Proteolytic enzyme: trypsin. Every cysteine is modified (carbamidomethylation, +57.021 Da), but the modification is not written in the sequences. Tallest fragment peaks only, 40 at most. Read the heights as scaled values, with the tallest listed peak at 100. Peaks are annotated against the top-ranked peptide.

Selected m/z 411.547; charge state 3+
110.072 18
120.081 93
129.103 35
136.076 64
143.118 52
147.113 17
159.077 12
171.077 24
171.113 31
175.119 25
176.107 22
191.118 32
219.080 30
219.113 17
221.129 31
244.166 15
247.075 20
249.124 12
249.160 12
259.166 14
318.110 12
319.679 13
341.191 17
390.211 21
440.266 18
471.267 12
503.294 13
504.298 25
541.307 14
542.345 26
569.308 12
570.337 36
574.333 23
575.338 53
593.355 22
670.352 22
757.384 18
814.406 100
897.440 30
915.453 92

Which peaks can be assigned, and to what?
y1 147.113
y3 341.191
y4 440.266
y5 569.308
y6 670.352
y7 757.384
y8 814.406
y9 915.453
b2 171.113
y1-H2O 129.103
y9-H2O 897.440
a2 143.118
int. TG 159.077
int. AF-CO 191.118
int. AF 219.113
int. FT-CO 221.129
int. FT 249.124
H immonium 110.072
F immonium 120.081

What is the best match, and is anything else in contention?
VAFTGSTEVGHK [almost certain]

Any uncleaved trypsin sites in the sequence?
No missed sites.

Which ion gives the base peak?
You are looking at y8 at m/z 814.406, which corresponds to the last 8 residues (GSTEVGHK), charge 1+.